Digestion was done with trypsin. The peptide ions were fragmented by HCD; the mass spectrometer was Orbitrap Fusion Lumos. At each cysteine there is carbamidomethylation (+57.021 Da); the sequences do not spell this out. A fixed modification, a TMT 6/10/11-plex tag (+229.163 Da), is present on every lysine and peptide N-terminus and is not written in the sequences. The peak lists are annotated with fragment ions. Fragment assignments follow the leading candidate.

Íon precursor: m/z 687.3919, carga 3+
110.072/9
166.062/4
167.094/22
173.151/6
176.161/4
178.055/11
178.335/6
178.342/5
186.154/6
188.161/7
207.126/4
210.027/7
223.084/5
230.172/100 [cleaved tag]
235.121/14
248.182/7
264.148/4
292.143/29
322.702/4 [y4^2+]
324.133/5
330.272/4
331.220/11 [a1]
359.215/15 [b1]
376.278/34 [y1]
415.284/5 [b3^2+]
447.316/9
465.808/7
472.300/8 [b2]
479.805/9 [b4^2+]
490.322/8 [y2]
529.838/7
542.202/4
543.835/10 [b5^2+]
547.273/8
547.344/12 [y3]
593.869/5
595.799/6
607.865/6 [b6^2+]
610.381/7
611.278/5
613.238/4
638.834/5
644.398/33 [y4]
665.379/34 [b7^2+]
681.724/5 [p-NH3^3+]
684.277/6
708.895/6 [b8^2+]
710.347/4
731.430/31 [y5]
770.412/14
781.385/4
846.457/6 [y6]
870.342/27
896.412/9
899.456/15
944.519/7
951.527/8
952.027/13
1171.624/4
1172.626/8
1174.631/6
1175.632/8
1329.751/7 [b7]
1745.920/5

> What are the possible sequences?
ELKEQQDSPGNK
Probability: 99%
Runners-up: none close

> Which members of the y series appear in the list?
y1, y2, y3, y4, y5 and y6.

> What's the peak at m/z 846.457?
What appears at m/z 846.457 is y6, namely the last 6 residues (DSPGNK), charge 1+.